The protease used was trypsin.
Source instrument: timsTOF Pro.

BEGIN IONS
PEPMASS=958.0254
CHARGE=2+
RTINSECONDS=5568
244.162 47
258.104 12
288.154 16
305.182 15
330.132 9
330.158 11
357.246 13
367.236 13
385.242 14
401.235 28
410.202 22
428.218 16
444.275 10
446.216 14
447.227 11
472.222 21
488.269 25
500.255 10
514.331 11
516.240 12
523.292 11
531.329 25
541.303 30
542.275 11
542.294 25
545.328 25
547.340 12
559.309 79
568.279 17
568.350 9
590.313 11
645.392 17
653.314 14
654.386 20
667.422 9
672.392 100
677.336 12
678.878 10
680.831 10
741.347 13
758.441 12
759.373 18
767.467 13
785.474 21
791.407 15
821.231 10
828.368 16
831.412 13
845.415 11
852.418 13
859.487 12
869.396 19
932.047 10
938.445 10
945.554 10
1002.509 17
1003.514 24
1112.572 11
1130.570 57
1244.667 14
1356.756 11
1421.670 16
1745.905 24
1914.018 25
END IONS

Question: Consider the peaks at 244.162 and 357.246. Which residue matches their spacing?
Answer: The two peaks differ by 113.084; this matches leucine or isoleucine (L/I), residue mass 113.084.

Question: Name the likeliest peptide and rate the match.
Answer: SSLISALIQEDNVTSIPK - 0.99

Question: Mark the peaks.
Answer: y2 at 244.162 | b3 at 288.154 | y3 at 357.246 | internal-LISA at 385.242 | b4 at 401.235 | y4 at 444.275 | b5 at 488.269 | b6-H2O at 541.303 | y5 at 545.328 | b6 at 559.309 | b7-H2O at 654.386 | b7 at 672.392 | y12++ at 678.878 | y7 at 758.441 | b8-H2O at 767.467 | b8 at 785.474 | y9 at 1002.509 | y10-H2O at 1112.572 | y10 at 1130.570 | y12 at 1356.756

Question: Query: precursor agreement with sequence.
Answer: The deviation from the calculated m/z of 958.0228 is +2.8 ppm.

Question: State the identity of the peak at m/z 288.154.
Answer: The signal at m/z 288.154 is annotated b3: the first 3 residues (SSL), charge 1+.

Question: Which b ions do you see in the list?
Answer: b3, b4, b5, b6, b7 and b8.

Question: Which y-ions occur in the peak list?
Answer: y2, y3, y4, y5, y7, y9, y10 and y12.